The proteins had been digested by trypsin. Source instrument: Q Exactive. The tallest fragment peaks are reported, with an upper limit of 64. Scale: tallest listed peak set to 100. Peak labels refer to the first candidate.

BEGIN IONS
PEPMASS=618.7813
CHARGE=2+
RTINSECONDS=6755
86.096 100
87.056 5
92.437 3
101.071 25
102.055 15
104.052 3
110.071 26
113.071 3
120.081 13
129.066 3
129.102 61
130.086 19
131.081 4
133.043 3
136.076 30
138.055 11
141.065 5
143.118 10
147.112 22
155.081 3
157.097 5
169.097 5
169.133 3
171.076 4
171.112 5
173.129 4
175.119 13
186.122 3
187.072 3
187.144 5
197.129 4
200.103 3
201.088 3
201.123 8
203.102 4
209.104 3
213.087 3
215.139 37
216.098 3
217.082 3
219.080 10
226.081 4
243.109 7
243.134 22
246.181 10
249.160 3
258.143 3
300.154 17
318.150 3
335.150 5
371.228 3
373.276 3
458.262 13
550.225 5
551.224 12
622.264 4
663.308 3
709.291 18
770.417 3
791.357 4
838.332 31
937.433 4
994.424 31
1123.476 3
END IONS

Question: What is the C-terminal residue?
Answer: The residue is arginine (R).

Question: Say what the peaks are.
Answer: y1 = 175.119; y2 = 335.150; y4 = 551.224; y5 = 622.264; y6 = 709.291; y7 = 838.332; y9 = 994.424; y10 = 1123.476; b2 = 243.134; b3 = 300.154; a2 = 215.139; int(GV-CO) = 129.102; int(GV) = 157.097; int(EG) = 187.072; int(ES) = 217.082; imm(L/I) = 86.096; imm(E) = 102.055; imm(C(cam)) = 133.043

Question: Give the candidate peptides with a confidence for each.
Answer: LEGVESASEC[Carbamidomethyl]R (firm, 99%)

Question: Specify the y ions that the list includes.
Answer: y1, y2, y4, y5, y6, y7, y9 and y10.